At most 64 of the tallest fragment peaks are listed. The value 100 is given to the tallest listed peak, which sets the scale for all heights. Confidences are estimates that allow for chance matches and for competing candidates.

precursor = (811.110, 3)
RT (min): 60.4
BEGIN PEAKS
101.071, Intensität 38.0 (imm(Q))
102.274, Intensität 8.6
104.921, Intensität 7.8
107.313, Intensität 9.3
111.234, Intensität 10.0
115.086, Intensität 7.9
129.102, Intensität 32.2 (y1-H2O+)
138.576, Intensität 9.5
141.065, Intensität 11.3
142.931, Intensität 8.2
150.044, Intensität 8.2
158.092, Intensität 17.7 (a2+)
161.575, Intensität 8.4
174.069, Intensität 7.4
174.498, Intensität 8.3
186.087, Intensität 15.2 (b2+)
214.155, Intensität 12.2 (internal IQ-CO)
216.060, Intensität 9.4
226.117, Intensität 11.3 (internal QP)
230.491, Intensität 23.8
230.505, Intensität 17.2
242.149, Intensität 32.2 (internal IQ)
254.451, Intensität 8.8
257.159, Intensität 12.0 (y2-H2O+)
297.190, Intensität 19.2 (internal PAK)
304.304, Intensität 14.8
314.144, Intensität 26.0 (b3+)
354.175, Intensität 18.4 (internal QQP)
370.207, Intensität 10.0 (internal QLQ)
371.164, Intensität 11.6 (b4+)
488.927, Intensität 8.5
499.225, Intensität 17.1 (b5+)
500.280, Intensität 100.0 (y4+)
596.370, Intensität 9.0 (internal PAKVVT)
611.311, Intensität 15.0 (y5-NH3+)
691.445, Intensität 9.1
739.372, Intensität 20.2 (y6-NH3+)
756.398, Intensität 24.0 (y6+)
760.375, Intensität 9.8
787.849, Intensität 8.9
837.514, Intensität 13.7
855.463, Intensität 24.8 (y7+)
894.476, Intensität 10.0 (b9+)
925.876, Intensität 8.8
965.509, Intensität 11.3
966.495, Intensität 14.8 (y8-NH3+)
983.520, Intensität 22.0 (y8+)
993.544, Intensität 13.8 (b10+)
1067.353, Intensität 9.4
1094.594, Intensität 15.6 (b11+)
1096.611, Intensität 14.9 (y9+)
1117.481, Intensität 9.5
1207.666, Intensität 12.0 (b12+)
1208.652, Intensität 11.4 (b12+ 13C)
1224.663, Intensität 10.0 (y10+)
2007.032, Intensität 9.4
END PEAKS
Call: NAQGQPAKVVTIQLQVQQPQQK
Match probability: 0.90
Modified residues: none
Backbone bonds with an ion: 13 of 21
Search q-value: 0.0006
Taxon: Homo sapiens
Residues whose order the peaks leave open: N1-A2, P6-V9, P19-K22

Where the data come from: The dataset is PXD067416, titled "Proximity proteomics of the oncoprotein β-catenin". In terms of species, the sample is from Homo sapiens. Conditions of this sample: strain: HEK293T; material: cells, streptavidin pull-down of biotinylated proteins; treatment: biotin; dose: 500 µM biotin; time: 3 h biotin labelling; medium: DMEM with 10% fetal bovine serum. The proteins were cleaved with trypsin. Acquisition details: instrument LTQ Orbitrap Velos, fragmentation HCD.